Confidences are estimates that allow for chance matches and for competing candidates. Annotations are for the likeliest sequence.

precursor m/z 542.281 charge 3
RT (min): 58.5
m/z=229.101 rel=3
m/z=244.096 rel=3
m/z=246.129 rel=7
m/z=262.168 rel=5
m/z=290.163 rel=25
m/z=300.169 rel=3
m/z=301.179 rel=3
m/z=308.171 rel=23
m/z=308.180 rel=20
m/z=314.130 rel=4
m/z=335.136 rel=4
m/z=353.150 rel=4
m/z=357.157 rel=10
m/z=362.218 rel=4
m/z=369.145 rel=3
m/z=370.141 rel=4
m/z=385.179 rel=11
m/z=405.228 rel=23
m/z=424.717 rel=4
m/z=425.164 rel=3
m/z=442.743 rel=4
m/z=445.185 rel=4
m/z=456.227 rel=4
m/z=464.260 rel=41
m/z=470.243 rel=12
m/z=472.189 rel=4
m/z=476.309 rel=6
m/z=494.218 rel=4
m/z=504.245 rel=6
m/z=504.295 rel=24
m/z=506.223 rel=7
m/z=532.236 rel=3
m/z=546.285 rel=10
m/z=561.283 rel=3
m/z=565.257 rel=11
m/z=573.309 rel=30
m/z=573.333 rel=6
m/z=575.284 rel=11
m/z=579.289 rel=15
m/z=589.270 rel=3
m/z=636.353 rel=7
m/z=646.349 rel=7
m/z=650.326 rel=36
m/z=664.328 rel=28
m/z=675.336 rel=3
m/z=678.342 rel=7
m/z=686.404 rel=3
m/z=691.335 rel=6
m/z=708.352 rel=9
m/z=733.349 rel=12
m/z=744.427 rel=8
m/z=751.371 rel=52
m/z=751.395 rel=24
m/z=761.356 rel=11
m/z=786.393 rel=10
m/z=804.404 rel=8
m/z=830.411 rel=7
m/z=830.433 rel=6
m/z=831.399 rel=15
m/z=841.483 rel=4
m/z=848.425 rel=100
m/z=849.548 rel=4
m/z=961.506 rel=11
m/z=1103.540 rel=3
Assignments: 464.26 (y4), 579.29 (y5 +D), 650.33 (y6 +A), 751.37 (y7 +T), 848.43 (y8 +P), 424.72 (y8++), 961.51 (y9 +L), 561.28 (y10++ +C(+57.02)), 308.17 (b3 +HAV), 405.23 (b4 +P), 504.30 (b5 +V), 664.33 (b6 +C(+57.02)), 300.17 (y3-NH3), 733.35 (y7-H2O), 830.41 (y8-H2O), 831.40 (y8-NH3), 1103.54 (y10-H2O), 290.16 (b3-H2O), 357.16 (PVC(+57.02) internal), 456.23 (VPVC(+57.02) internal), 470.24 (PVC(+57.02)L internal)
Best candidate: HAVPVC(+57.02)LPTADFAAR
Chance of being right: 99%
Monoisotopic mass: 1623.8191 Da | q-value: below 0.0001 | Protein match: Coagulation factor VIIi (f7i, A0A8D0AW39) | Observed mass: 1623.821 Da

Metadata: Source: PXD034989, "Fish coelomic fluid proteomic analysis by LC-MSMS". The peptides result from digestion with trypsin. Analysis was carried out on timsTOF Pro.